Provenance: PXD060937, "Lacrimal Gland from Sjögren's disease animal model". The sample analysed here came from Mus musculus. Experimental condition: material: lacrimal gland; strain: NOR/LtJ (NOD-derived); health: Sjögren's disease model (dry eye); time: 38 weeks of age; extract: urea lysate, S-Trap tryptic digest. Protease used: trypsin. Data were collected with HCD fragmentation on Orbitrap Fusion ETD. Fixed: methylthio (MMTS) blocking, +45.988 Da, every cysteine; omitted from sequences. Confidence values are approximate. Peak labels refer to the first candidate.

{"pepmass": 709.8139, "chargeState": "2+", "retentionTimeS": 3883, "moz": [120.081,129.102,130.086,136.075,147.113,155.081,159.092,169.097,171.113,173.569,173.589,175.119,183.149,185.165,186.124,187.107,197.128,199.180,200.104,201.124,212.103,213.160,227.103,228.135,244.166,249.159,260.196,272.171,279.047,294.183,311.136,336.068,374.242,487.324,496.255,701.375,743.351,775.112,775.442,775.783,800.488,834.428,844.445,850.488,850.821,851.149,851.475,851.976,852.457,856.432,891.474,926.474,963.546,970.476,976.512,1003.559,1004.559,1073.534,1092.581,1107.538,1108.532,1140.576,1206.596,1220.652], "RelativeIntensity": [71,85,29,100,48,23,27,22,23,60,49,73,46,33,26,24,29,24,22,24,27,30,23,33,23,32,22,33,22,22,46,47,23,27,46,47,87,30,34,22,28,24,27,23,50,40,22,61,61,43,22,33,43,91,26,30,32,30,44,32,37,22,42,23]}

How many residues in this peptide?
12 residues long.

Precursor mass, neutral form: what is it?
The neutral mass is 1417.613 Da, from (m/z − 1.00728) × 2.

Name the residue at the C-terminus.
Arginine, symbol R.

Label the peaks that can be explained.
175.119 = y1, 743.351 = y6, 856.432 = y7, 970.476 = y8, 1140.576 = y10, 279.047 = b2, 336.068 = b3, 120.081 = immonium F, 136.075 = immonium Y

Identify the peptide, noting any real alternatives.
  CEGINISGNFYR, probability 99%

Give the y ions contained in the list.
y1, y6, y7, y8 and y10.